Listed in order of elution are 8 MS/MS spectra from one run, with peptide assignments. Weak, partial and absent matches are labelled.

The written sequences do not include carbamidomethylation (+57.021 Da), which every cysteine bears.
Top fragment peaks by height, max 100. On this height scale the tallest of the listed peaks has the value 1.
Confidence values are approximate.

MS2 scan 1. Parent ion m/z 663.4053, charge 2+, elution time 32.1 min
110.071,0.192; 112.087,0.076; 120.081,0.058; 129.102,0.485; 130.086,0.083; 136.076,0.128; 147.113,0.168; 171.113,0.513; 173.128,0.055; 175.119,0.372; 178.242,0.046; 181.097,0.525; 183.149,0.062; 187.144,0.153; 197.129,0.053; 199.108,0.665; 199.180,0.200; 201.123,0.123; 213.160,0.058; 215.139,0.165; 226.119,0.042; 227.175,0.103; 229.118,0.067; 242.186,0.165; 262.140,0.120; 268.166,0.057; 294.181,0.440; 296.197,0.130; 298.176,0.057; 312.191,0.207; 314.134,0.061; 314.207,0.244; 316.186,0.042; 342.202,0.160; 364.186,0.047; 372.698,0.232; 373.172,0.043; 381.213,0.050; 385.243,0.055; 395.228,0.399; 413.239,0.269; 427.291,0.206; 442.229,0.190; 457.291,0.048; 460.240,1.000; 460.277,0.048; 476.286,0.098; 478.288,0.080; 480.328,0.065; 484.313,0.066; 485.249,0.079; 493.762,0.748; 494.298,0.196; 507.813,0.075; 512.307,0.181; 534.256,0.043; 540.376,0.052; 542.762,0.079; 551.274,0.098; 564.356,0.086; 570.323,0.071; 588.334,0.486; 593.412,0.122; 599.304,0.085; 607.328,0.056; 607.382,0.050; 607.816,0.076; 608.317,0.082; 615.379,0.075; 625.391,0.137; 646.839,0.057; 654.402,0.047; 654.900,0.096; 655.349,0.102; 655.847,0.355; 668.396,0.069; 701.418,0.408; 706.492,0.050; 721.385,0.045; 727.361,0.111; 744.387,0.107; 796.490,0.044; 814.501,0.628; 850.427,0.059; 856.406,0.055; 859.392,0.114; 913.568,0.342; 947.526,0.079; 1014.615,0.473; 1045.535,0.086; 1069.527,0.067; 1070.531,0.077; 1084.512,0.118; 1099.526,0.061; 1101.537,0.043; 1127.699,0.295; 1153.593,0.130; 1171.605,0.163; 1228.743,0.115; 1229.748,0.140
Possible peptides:
#1 PTLTVIIKPTDK (very strong)
Modified residues: none
Formula: C61H108N14O18
Cleavages seen: 10 of 11
Termini: one end was not made by the enzyme
Stretches of unproven order: P9-T10
Peak identities: y_1-18 (129.102), y_1-17 (130.086), y_1 (147.113), a_2 (171.113), internal-TV-28 (173.128), b_2-18 (181.097), internal-TL-28 (187.144), internal-TL-18 (197.129), b_2 (199.108), internal-II-28 (199.180), internal-TV (201.123), internal-VI (213.160), internal-TL (215.139), internal-II (227.175), internal-IK (242.186), y_2 (262.140), b_3-18 (294.181), internal-LTV-18 (296.197), internal-TLT-18 (298.176), b_3 (312.191), internal-PTD (314.134), internal-LTV (314.207), internal-TLT (316.186), a_4 (385.243), b_4-18 (395.228), b_4 (413.239), internal-LTVI (427.291), y_4-18 (442.229), y_8^2+ (457.291), y_4 (460.240), a_5 (484.313), b_5-18 (494.298), y_9^2+ (507.813), b_5 (512.307), y_10^2+ (564.356), y_5-18 (570.323), y_5 (588.334), b_6-18 (607.382), b_6 (625.391), prec-18^2+ (654.402), y_6 (701.418), y_7-18 (796.490), y_7 (814.501), y_8 (913.568), y_9 (1014.615), y_10 (1127.699), y_11 (1228.743), y_11 isotope (1229.748)

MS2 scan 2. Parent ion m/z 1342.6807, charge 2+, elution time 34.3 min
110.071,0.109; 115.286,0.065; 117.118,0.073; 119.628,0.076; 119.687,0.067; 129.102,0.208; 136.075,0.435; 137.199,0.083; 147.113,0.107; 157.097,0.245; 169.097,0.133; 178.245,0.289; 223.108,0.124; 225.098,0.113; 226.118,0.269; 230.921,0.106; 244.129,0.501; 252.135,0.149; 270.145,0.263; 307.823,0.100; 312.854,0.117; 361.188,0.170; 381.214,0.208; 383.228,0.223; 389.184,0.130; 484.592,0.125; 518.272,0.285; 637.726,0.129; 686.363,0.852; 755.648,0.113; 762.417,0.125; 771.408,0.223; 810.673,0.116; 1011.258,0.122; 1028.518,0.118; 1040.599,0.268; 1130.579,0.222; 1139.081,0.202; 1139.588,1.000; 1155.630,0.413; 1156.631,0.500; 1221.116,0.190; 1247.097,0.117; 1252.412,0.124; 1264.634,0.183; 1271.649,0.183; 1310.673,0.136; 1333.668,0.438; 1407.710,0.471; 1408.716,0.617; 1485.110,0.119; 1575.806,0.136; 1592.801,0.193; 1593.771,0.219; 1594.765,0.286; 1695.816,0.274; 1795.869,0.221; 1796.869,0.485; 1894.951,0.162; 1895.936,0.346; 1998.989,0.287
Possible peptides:
#1 GVSYPATLVTTADHDDRVVPAHSFK picked at isotope +1 (very strong)
Modified residues: none
Formula: C119H183N33O38
Cleavages seen: 13 of 24
Stretches of unproven order: G1-V2, P5-L8, A12-D13, H14-D15, R17-V19, P20-A21, S23-F24
Peak identities: imm H (110.071), a_2 (129.102), imm Y (136.075), y_1 (147.113), b_2 (157.097), internal-PA (169.097), internal-HS (225.098), b_3-18 (226.118), b_3 (244.129), internal-PAT-18 (252.135), internal-PAT (270.145), y_3 (381.214), internal-PATL (383.228), b_4-18 (389.184), y_4 (518.272), y_6 (686.363), b_8-18 (771.408), y_9 (1040.599), y_21-17^2+ (1130.579), y_21^2+ (1139.081), y_21^2+ isotope (1139.588), y_10 (1155.630), y_10 isotope (1156.631), prec-17^2+ (1333.668), y_12 (1407.710), y_12 isotope (1408.716), y_14 (1593.771), y_14 isotope (1594.765), y_16 (1795.869), y_16 isotope (1796.869), y_17 (1894.951)

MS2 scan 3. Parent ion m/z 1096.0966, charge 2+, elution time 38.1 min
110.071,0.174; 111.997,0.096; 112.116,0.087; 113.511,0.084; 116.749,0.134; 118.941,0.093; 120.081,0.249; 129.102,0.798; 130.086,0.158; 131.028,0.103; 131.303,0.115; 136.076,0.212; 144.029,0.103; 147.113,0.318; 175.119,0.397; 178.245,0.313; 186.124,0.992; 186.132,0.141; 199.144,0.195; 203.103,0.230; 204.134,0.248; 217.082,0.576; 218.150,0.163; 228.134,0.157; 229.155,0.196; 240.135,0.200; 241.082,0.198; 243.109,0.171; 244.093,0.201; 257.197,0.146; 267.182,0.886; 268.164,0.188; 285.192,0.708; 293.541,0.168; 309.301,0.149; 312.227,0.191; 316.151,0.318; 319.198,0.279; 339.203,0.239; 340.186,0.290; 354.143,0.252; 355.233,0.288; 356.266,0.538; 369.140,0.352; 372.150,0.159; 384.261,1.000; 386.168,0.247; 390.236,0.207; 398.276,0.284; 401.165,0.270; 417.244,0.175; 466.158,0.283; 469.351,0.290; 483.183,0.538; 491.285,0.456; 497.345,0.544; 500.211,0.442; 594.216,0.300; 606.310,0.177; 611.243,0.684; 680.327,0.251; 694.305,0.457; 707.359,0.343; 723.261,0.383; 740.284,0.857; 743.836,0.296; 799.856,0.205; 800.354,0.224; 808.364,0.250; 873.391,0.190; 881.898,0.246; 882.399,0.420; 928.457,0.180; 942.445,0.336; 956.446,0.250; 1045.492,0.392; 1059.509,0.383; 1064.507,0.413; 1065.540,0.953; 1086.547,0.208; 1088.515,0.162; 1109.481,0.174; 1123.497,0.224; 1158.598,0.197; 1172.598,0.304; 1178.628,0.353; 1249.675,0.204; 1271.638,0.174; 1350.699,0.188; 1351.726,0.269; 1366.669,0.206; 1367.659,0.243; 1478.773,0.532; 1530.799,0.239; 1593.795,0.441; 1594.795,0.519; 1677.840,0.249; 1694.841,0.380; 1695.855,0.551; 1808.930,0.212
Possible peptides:
#1 GKVVITN[Deamidated]GATAIGSLTTDTATAK (strong)
Modified residues: deamidation on N7
Formula: C93H163N25O35
Cleavages seen: 17 of 22
Stretches of unproven order: G1-K2, G8-A9, G13-T16
Peak identities: y_1-18 (129.102), y_1-17 (130.086), y_1 (147.113), b_2 (186.124), y_2 (218.150), internal-N[Deamidated]GA (244.093), a_3 (257.197), b_3-18 (267.182), b_3-17 (268.164), b_3 (285.192), internal-VVI (312.227), y_3 (319.198), a_4 (356.266), b_4 (384.261), y_4 (390.236), a_5 (469.351), y_5 (491.285), b_5 (497.345), y_6 (606.310), y_7 (707.359), y_11 (1065.540), y_12 (1178.628), y_13 (1249.675), y_14 (1350.699), y_16 (1478.773), y_17 (1593.795), y_17 isotope (1594.795), y_18 (1694.841), y_18 isotope (1695.855)

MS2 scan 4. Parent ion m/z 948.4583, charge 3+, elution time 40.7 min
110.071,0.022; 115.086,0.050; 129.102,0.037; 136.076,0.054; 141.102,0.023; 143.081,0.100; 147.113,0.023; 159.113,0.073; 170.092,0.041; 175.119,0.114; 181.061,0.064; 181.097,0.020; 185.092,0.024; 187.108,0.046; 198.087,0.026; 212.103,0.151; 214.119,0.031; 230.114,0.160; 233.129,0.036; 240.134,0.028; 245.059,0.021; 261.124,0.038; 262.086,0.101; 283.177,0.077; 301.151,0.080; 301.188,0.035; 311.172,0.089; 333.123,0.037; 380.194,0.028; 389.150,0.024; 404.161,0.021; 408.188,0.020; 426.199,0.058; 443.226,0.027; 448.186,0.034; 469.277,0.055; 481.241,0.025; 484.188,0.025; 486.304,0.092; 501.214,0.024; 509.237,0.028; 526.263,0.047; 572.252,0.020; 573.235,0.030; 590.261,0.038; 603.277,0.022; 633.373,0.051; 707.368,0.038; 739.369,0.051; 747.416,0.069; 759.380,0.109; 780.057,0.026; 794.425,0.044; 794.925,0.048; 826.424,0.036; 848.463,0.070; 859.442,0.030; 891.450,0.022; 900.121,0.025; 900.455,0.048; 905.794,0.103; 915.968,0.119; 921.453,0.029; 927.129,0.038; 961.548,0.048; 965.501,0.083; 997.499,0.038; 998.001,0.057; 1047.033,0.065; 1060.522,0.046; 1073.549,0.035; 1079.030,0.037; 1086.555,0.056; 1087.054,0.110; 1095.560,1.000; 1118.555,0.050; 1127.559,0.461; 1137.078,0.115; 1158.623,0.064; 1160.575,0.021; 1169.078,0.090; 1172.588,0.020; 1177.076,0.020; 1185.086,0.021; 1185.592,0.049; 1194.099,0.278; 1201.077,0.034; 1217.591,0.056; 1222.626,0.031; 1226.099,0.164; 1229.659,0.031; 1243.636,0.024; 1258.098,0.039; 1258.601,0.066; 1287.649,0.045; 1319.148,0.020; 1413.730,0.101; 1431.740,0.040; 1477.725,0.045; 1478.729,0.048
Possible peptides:
#1 AASVNM[Oxidation]PYVNERWAGGM[Dioxidation]LTNFPTIR (weak)
#2 AASVNM[Oxidation]PYVNERW[Dioxidation]AGGMLTNFPTIR (very weak)
Protein match: Small ribosomal subunit protein uS2 (rpsB, A0A2G9IGJ8)
Peak identities (best match): a_2 (115.086), imm Y (136.076), b_2 (143.081), y_1 (175.119), b_3-18 (212.103), b_3 (230.114), internal-SVN (301.151), b_4-18 (311.172), b_5-17 (426.199), b_5 (443.226), internal-SVNM[Oxidation] (448.186), y_4-17 (469.277), y_4 (486.304), b_6-64 (526.263), b_6-18 (572.252), b_6-17 (573.235), b_6 (590.261), internal-PYVNE (603.277), y_5 (633.373), y_13-18^2+ (739.369), y_6 (747.416), internal-PYVNER (759.380), y_14^2+ (826.424), y_7 (848.463), prec-64^3+ (927.129), y_8 (961.548), y_17^2+ (997.499), y_17^2+ isotope (998.001), y_18^2+ (1079.030), y_19-18^2+ (1118.555), y_19^2+ (1127.559), y_20-64^2+ (1169.078), y_20^2+ (1201.077), y_21-64^2+ (1226.099), y_21^2+ (1258.098), y_21^2+ isotope (1258.601), y_13-18 (1477.725), y_13-18 isotope (1478.729)

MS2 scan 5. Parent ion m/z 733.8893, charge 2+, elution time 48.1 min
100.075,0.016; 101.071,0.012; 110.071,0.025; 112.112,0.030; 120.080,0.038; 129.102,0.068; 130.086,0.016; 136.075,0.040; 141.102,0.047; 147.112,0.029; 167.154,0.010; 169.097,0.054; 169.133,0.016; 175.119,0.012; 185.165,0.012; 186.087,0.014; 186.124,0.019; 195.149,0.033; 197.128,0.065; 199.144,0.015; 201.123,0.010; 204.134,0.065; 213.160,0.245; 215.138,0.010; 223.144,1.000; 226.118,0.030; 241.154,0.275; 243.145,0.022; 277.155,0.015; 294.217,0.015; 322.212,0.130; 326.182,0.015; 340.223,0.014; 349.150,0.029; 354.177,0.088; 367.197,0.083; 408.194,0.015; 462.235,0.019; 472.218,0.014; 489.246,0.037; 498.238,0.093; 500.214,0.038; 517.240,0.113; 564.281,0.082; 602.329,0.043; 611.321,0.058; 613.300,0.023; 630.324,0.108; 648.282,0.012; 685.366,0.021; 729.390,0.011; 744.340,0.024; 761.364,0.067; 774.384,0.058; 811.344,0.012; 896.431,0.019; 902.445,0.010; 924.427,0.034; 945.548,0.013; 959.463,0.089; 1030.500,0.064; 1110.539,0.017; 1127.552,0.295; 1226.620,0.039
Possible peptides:
#1 [Delta:H(2)C(2)]-ITVPAGQYIMYGK (strong)
Modified residues: an acetaldehyde adduct on the N-terminus
Cleavages seen: 11 of 12
Stretches of unproven order: I1-T2
Peak identities: imm Q (101.071), a_1 (112.112), y_1-18 (129.102), y_1-17 (130.086), imm Y (136.075), internal-PA-28 (141.102), y_1 (147.112), internal-PA (169.097), internal-VP-28 (169.133), internal-GQ (186.087), y_2-18 (186.124), internal-VP (197.128), internal-TV (201.123), y_2 (204.134), a_2 (213.160), b_2-18 (223.144), internal-PAG (226.118), b_2 (241.154), internal-YI (277.155), b_3-18 (322.212), b_3 (340.223), internal-GQY (349.150), internal-PAGQ (354.177), y_3 (367.197), internal-YIM (408.194), internal-GQYI (462.235), y_4 (498.238), internal-PAGQY (517.240), y_10^2+ (564.281), y_5 (611.321), internal-PAGQYI (630.324), y_6 (774.384), y_7 (902.445), y_8 (959.463), y_9 (1030.500), y_10 (1127.552), y_11 (1226.620)

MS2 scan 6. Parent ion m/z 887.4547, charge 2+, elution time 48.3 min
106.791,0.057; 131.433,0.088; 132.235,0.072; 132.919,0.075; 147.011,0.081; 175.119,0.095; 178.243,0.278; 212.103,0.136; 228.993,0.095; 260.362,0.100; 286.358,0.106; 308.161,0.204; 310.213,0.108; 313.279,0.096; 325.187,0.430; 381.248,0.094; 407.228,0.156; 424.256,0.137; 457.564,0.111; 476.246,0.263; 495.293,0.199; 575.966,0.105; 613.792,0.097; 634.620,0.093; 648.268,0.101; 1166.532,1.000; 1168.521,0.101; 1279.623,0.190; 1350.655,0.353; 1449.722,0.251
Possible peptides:
#1 NPIVALPE[Methyl]TFSDVSDR (very weak)
#2 NPIVALPETFSD[Methyl]VSDR (very weak)
Peak identities (best match): y_1 (175.119), b_2 (212.103), b_3-17 (308.161), internal-PIV (310.213), b_3 (325.187), internal-PIVA (381.248), b_4-17 (407.228), b_4 (424.256), y_4 (476.246), b_5 (495.293), y_10 (1166.532), y_11 (1279.623), y_12 (1350.655), y_13 (1449.722)

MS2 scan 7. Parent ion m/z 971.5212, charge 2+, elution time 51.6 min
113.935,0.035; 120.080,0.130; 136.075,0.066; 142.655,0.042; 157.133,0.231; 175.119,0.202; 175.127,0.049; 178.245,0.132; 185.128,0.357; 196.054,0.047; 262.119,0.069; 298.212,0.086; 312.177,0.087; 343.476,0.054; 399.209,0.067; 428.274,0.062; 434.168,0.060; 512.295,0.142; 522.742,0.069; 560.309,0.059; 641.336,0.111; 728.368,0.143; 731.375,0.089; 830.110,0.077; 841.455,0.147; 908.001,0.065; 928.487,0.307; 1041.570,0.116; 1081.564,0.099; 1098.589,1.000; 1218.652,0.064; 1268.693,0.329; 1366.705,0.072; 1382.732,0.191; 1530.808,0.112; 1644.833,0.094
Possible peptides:
#1 AILDFNGIGLSLSEISHR (very strong)
Modified residues: none
Formula: C86H140N24O27
Cleavages seen: 15 of 17
Protein match: Phosphoserine aminotransferase (serC, A0A2D3L5L3)
Termini: one end was not made by the enzyme
Stretches of unproven order: A1-I2, D4-F5
Peak identities: imm F (120.080), a_2 (157.133), y_1 (175.119), b_2 (185.128), internal-FN (262.119), b_3 (298.212), y_2 (312.177), y_3 (399.209), internal-DFNG (434.168), y_4 (512.295), b_5 (560.309), y_5 (641.336), y_6 (728.368), b_7 (731.375), y_7 (841.455), y_8 (928.487), y_9 (1041.570), y_10-17 (1081.564), y_10 (1098.589), y_12 (1268.693), y_13 (1382.732), y_15 (1644.833)

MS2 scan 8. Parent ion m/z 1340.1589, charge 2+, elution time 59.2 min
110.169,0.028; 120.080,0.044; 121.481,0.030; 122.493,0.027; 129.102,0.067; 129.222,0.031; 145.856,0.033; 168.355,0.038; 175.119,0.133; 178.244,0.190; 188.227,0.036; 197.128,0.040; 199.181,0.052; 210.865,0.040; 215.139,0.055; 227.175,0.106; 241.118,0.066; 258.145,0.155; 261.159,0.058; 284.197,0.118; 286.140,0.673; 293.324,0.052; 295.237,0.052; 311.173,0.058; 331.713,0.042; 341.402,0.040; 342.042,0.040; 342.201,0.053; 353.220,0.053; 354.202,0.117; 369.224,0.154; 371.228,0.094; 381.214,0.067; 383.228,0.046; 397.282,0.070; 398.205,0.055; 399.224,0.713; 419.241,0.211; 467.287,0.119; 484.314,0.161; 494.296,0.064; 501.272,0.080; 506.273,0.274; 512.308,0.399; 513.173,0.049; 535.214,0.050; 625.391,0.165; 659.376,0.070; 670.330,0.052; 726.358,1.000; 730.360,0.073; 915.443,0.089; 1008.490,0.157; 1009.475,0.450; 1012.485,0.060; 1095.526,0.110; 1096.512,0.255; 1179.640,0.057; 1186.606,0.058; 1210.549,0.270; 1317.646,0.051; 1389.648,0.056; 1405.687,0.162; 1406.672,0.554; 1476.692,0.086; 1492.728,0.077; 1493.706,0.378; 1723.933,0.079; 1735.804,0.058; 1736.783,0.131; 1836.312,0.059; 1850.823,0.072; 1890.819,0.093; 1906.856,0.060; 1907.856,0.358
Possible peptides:
#1 DGIILLFGNNESPVNSPAN[Deamidated]GYSPFR (strong)
Modified residues: deamidation on N19
Formula: C120H179N31O39
Cleavages seen: 16 of 24
Stretches of unproven order: D1-I3, N10-E11, P13-V14, P17-N19, G20-Y21, P23-F24
Peak identities: imm F (120.080), y_1 (175.119), internal-PV (197.128), internal-II-28 (199.181), internal-II (227.175), a_3 (258.145), internal-LF (261.159), internal-GII (284.197), b_3 (286.140), internal-PVN (311.173), a_4 (371.228), b_4-18 (381.214), internal-GIIL (397.282), internal-SPVN (398.205), b_4 (399.224), y_3 (419.241), a_5 (484.314), b_5-18 (494.296), y_4 (506.273), b_5 (512.308), b_6 (625.391), y_6 (726.358), y_9 (1009.475), y_10 (1096.512), b_11 (1186.606), y_11 (1210.549), y_13-17 (1389.648), y_13 (1406.672), y_14 (1493.706), y_16 (1736.783), y_17 (1850.823), y_18-17 (1890.819), y_18 (1907.856)

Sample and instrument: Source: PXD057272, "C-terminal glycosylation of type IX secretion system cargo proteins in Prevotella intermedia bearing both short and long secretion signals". Taxonomy: Prevotella intermedia ATCC 25611 = DSM 20706. The study characterises C-terminal glycosylation and signal cleavage of type IX secretion system cargo proteins in Prevotella intermedia, which carry short or long C-terminal signal domains. Membrane and outer membrane vesicle fractions were partially deglycosylated, separated by SDS-PAGE into gel segments and analysed by LC-MS/MS; culture fluid proteins below 10 kDa were analysed to locate cleavage sites. Anaerobic culture 24 h; membrane, vesicle and culture fluid fractions; partial TFMS deglycosylation; SDS-PAGE into 12 gel segments, in-gel trypsin digestion; nanoLC-MS/MS on Orbitrap Fusion Lumos with FAIMS (-25/-45 V), HCD and targeted CID. Sample conditions: strain: ATCC 25611; medium: brain-heart infusion and tryptic soy broth with hemin, vitamin K and cysteine; time: 24 h growth. Proteolytic enzyme: trypsin. The experiment used Orbitrap Fusion Lumos as its mass spectrometer.